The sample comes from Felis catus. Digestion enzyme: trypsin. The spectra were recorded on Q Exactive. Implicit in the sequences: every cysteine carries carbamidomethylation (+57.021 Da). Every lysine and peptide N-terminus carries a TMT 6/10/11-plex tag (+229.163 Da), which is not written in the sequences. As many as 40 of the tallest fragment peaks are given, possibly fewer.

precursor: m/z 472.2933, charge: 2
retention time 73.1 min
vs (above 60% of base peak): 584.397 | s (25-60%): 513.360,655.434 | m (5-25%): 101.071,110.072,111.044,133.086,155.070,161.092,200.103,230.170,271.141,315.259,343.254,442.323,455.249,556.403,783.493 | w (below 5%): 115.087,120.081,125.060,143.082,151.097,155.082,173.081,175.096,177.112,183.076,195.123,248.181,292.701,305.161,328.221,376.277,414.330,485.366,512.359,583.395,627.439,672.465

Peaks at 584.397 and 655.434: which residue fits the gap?
The observed gap, 71.037, agrees with the residue mass of alanine (A), 71.037.

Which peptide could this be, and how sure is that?
  LVAAAQAA (almost certain, 99%)

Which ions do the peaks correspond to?
| m/z | ion |
|---|---|
| 101.071 | imm(Q) |
| 143.082 | y2-H2O |
| 161.092 | y2 |
| 200.103 | internal AQ |
| 230.170 | intact tag |
| 271.141 | y3-H2O |
| 315.259 | a1 |
| 343.254 | b1 |
| 414.330 | a2 |
| 442.323 | b2 |
| 485.366 | a3 |
| 513.360 | b3 |
| 556.403 | a4 |
| 584.397 | b4 |
| 627.439 | a5 |
| 655.434 | b5 |
| 783.493 | b6 |